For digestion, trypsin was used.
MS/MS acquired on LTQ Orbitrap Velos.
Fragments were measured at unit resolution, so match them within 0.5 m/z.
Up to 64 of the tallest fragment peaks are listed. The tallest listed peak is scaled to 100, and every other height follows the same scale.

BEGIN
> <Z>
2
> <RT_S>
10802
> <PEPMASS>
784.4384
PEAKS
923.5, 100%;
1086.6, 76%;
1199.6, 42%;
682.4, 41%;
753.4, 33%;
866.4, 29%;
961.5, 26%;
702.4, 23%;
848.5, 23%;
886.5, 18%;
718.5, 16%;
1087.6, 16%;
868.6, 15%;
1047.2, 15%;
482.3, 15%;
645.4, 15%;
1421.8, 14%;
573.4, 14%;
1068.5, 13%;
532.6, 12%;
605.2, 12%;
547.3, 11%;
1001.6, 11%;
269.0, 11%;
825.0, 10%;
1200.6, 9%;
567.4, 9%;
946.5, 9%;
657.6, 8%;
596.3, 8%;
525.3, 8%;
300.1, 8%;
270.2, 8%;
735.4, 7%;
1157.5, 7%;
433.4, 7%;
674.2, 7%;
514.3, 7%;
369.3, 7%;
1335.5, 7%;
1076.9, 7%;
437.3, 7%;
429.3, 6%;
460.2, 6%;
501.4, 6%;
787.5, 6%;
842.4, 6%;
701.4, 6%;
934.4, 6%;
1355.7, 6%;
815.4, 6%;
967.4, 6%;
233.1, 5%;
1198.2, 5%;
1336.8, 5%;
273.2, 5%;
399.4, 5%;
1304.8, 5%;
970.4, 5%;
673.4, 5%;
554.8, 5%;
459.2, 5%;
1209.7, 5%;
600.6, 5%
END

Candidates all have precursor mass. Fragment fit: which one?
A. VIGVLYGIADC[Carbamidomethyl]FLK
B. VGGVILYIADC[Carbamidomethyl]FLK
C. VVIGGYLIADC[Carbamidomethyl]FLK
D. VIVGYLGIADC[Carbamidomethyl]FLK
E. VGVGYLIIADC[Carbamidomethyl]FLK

Best fit: A
The counts of b and y ions that match are 19 for A, 10 for B, 13 for C, 17 for D and 11 for E.

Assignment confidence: high
Fragment ions: y8+ at 923.5, y9+ at 1086.6, y10+ at 1199.6, y5+ at 682.4, y6+ at 753.4, y7+ at 866.4, b7+ at 702.4, y7-H2O+ at 848.5, b9+ at 886.5, y9+ isotope at 1087.6, b9-H2O+ at 868.6, b5+ at 482.3, b6+ at 645.4, b13+ at 1421.8, y9-H2O+ at 1068.5, b10+ at 1001.6, y10+ isotope at 1200.6, y4+ at 567.4, b3+ at 270.2, y6-H2O+ at 735.4, b4+ at 369.3, a8+ at 787.5, y12+ at 1355.7, b8+ at 815.4